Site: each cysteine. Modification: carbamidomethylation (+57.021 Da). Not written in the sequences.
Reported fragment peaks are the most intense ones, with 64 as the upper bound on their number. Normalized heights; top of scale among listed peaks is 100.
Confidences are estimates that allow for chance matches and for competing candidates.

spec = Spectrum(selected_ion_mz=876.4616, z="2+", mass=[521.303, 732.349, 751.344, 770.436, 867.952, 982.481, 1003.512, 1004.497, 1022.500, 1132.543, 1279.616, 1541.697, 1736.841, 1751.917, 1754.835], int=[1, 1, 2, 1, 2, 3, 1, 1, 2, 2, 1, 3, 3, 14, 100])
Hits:
- NLGTIAK[Lactyl]SGTSEFLNK - doubtful, 35%
Precursor neutral mass: 1750.909 Da
Ion assignments:
- y4, 521.303
- y9, 982.481
- b7, 770.436
- prec-NH3 2+, 867.952
- prec, 1751.917

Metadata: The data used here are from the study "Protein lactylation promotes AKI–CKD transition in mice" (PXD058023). Source species: Mus musculus. Sample details: material: kidney. The peptides come from proteins digested with trypsin. Spectra were acquired on timsTOF Pro. Fragment peaks have been charge-reduced to 1+ wherever their charge could be determined.